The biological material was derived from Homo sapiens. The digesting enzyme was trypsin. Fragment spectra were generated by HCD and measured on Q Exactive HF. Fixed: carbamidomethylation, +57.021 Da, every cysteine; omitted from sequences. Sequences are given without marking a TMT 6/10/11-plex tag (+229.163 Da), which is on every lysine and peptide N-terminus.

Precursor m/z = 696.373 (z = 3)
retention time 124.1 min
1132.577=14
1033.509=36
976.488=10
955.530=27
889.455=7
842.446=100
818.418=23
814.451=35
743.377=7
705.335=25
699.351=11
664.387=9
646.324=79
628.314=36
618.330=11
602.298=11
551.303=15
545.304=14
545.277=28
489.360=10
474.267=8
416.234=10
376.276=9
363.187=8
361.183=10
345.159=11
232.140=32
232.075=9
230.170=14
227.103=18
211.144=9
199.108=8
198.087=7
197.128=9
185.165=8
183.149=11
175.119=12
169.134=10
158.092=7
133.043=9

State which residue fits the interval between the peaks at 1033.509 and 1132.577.
The distance between the peaks is 99.068, which fits the residue mass of valine (V), 99.068.

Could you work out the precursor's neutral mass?
Neutral mass: 2086.097 Da; formula: (m/z − 1.00728) × 3.

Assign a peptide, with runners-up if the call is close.
GEETPVIVGSALCALEGR (confidence 0.99)

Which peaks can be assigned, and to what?
133.043 is immonium C(cam) | 158.092 is y1-17 | 169.134 is int(PV-28) | 175.119 is y1 | 197.128 is int(PV) | 199.108 is int(TP) | 230.170 is cleaved tag | 232.075 is int(CA) | 232.140 is y2 | 345.159 is int(ALC) | 361.183 is y3 | 416.234 is b2 | 474.267 is y4 | 545.277 is b3 | 545.304 is y5 | 618.330 is a4 | 628.314 is b4-18 | 646.324 is b4 | 705.335 is y6 | 743.377 is b5 | 814.451 is a6 | 818.418 is y7 | 842.446 is b6 | 889.455 is y8 | 955.530 is b7 | 976.488 is y9 | 1033.509 is y10 | 1132.577 is y11